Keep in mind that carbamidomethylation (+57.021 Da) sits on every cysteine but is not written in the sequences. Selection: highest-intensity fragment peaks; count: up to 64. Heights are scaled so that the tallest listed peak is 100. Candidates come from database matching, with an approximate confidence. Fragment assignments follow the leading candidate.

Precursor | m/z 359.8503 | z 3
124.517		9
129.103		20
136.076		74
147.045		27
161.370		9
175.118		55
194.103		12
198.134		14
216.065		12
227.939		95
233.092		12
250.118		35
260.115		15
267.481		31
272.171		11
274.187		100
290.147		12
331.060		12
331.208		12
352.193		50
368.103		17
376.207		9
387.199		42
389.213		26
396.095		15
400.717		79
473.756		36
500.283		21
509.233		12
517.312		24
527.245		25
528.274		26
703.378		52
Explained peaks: 136.076 = Imm-Y, 175.118 = y1, 250.118 = a2, 267.481 = y7+++, 274.187 = y2, 352.193 = y6++, 389.213 = y3, 400.717 = y7++, 500.283 = y4-NH3, 517.312 = y4, 527.245 = internal-PGEKD, 703.378 = y6
Peptide candidates:
1. NYPGEKDVR [99%]
Mods: none | Monoisotopic mass: 1076.5251 Da | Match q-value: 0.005 | From protein: Sushi domain-containing protein 2 (Susd2, Q9DBX3) | Stretches of unproven order: N1-Y2, G4-E5

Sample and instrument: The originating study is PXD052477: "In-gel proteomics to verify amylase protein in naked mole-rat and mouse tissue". Organisms in this study: Mus musculus and Heterocephalus glaber. Recorded for this sample: extract: in-gel tryptic digest. Proteolytic enzyme: trypsin. Acquired on Orbitrap Exploris 480 with HCD.